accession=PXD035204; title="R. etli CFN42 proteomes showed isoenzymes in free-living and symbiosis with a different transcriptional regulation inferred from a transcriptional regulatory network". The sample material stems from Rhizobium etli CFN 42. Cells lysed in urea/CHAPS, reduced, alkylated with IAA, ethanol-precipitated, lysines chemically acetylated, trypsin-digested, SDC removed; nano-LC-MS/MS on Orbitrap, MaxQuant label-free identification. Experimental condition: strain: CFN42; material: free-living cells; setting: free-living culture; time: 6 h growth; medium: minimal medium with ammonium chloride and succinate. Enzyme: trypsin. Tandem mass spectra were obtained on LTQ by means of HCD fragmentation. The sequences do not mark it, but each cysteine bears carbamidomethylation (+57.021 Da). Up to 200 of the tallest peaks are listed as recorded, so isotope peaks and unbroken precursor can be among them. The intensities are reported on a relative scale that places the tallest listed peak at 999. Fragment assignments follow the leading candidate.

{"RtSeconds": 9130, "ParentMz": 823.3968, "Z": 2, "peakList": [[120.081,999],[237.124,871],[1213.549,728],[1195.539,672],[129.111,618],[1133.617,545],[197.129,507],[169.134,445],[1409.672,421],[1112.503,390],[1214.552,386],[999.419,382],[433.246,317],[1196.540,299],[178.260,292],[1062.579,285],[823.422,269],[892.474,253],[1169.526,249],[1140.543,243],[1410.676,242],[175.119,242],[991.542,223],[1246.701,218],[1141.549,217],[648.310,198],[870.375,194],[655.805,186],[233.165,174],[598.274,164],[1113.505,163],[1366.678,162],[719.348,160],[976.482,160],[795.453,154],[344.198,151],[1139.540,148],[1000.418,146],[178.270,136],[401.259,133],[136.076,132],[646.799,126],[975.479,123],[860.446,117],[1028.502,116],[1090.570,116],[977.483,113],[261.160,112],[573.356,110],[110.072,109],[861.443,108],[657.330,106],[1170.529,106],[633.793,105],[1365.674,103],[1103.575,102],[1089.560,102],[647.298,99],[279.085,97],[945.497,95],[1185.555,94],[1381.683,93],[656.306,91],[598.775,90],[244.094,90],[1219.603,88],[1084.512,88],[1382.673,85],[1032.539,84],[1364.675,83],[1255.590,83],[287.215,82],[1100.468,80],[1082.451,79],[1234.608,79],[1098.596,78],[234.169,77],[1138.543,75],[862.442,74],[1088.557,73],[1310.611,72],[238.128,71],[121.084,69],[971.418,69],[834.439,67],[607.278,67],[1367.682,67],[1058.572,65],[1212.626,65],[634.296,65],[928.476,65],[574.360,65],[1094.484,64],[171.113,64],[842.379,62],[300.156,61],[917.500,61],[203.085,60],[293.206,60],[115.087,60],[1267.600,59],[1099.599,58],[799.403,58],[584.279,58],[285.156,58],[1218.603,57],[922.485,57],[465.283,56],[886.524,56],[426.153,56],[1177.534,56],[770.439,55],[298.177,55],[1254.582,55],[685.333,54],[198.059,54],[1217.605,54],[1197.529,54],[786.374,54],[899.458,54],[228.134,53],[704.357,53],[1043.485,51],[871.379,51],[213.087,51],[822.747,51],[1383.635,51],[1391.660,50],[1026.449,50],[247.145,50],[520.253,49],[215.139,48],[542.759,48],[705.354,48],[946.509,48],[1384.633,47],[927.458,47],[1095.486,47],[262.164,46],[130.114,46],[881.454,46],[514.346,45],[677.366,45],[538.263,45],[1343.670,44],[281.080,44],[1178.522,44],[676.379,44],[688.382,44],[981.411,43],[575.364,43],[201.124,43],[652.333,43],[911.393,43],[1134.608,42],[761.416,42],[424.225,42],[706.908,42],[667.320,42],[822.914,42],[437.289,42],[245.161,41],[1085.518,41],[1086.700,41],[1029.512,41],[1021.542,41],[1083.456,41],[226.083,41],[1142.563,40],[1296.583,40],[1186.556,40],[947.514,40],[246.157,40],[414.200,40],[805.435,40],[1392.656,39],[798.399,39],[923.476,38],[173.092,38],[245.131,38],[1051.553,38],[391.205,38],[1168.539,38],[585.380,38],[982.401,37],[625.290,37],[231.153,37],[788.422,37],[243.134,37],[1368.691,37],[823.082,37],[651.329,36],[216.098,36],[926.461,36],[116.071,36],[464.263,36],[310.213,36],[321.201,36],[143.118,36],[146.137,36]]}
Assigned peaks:
| m/z | ion |
|---|---|
| 237.124 | y2 +FA |
| 433.246 | y4 +PV |
| 171.113 | b2 +LG |
| 285.156 | b3 +N |
| 414.200 | b4 +E |
| 870.375 | b8 |
| 999.419 | b9 +E |
| 1112.503 | b10 +L |
| 1213.549 | b11 +T |
| 607.278 | b11 2+ |
| 1310.611 | b12 +P |
| 655.805 | b12 2+ |
| 1409.672 | b13 +V |
| 981.411 | b9-H2O |
| 982.401 | b9-NH3 |
| 1094.484 | b10-H2O |
| 1195.539 | b11-H2O |
| 598.274 | b11-H2O 2+ |
| 646.799 | b12-H2O 2+ |
| 1391.660 | b13-H2O |
| 143.118 | a2 |
| 842.379 | a8 |
| 971.418 | a9 |
| 1084.512 | a10 |
| 1185.555 | a11 |
| 1381.683 | a13 |
| 298.177 | internal TPV |
| 344.198 | internal PVF |
| 110.072 | H immonium |
| 120.081 | F immonium |
| 121.084 | F immonium M+1 |
| 238.128 | y2 M+1 |
| 598.775 | b11-H2O 2+ M+1 |
| 647.298 | b12-H2O 2+ M+1 |
| 656.306 | b12 2+ M+1 |
| 871.379 | b8 M+1 |
| 1000.418 | b9 M+1 |
| 1085.518 | a10 M+1 |
| 1095.486 | b10-H2O M+1 |
| 1113.505 | b10 M+1 |
| 1186.556 | a11 M+1 |
| 1196.540 | b11-H2O M+1 |
| 1214.552 | b11 M+1 |
| 1392.656 | b13-H2O M+1 |
| 1410.676 | b13 M+1 |
Peptide call: LGNEDFGHELTPVFA
Estimated probability: 99%
Runners-up: none
Elemental formula: C75H108N18O24
Matched intensity: 38%
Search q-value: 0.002
From protein: Probable sarcosine oxidase protein (RHE_CH02858, Q2K6B0)
Protein's organism: Rhizobium etli
Observed mass: 1644.779 Da
Order not shown by the fragments: L1-G2, D5-H8, F14-A15